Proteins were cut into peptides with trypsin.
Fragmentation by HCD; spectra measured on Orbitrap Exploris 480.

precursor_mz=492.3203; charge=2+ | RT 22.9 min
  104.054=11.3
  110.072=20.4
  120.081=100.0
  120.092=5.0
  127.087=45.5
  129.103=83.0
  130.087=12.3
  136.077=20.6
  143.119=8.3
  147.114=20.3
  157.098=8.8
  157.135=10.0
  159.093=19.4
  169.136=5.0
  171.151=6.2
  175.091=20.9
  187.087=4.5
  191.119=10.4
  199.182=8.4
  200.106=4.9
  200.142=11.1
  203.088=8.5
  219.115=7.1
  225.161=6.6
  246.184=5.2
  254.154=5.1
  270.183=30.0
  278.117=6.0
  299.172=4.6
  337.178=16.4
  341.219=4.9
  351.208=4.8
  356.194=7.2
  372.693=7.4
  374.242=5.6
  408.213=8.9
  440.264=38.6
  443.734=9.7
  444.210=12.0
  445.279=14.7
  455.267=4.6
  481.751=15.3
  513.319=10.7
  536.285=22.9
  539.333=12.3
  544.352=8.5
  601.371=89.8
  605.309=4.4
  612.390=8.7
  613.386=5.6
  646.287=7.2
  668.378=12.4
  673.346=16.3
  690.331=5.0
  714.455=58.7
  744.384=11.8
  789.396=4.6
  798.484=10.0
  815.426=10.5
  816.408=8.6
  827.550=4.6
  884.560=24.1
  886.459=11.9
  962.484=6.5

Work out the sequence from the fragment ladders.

Charge 2+ and m/z 492.3203 put the neutral mass of the precursor at 982.626 Da.

y-ion series, C-terminus onward, starting at 19.018 (water plus a proton):
y1 147.114: +128.096 = K
y2 246.184: +99.070 = V
y3 374.242: +128.058 = Q
y4 445.279: +71.037 = A
y5 544.352: +99.073 = V
y6 601.371: +57.019 = G
y7 714.455: +113.084 = L/I
y9 884.560: +170.105 = a gap (could be A + V, or G + L/I, in either order)
How far from the last y ion to MH+? 99.07 = V

b series, read from the N-terminus, beginning at a proton (1.007):
b? 157.098: +156.091 = a gap (could be R, or G + V, in either order)
b? 270.183: +113.085 = L/I

Across the two ladders, b 157.098 to the complement of y 884.560: 57.02 = G

The match is the peptide VGIIGVAQVK. Its calculated mass is 982.618 Da. These steps cannot tell L from I.

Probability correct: 0.99
Identified fragments: 601.37 [y6+], 129.10 [a2+], 714.46 [y7+], 270.18 [b3+], 884.56 [y9+], 147.11 [y1+], 445.28 [y4+], 130.09 [y1-NH3+], 157.10 [b2+], 544.35 [y5+], 356.19 [int(GVAQ)], 374.24 [y3+], 246.18 [y2+], 341.22 [int(GIIG)], 299.17 [int(VAQ)]
Further peaks fit a co-eluting peptide: AMAKEDPEKYNAFFAAHGQGFK, charge 5, m/z 492.25; its peaks: 203.09 [b2+], 536.29 [y5+], 646.29 [b6+], 673.35 [y6+], 744.38 [y7+], 815.43 [y8+], 962.48 [y9+]